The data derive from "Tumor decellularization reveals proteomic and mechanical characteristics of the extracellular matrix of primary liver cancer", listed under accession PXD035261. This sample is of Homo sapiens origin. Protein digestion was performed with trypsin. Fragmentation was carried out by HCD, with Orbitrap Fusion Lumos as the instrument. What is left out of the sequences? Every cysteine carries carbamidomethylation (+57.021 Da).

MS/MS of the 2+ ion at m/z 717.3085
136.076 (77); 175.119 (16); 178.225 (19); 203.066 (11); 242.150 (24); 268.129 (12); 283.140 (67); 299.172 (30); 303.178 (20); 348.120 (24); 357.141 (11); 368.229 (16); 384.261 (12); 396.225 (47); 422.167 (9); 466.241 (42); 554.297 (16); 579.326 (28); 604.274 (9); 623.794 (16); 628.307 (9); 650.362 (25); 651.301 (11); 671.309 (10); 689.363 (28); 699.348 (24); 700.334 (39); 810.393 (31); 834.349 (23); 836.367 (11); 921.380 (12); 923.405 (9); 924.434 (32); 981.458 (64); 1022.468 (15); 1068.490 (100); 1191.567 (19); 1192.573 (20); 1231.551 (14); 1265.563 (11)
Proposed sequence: DSYSGNCALYQR
ID confidence: 0.99
Mods: only the fixed ones; Chemical formula: C59H88N18O22S; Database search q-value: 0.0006; Protein's organism: Homo sapiens; Observed mass: 1432.602 Da
Interpreted peaks: 136.076 (imm. Y) | 175.119 (y1) | 203.066 (b2) | 303.178 (y2) | 348.120 (b3-H2O) | 422.167 (internal YSGN) | 466.241 (y3) | 579.326 (y4) | 650.362 (y5) | 810.393 (y6) | 924.434 (y7) | 981.458 (y8) | 1068.490 (y9) | 1231.551 (y10)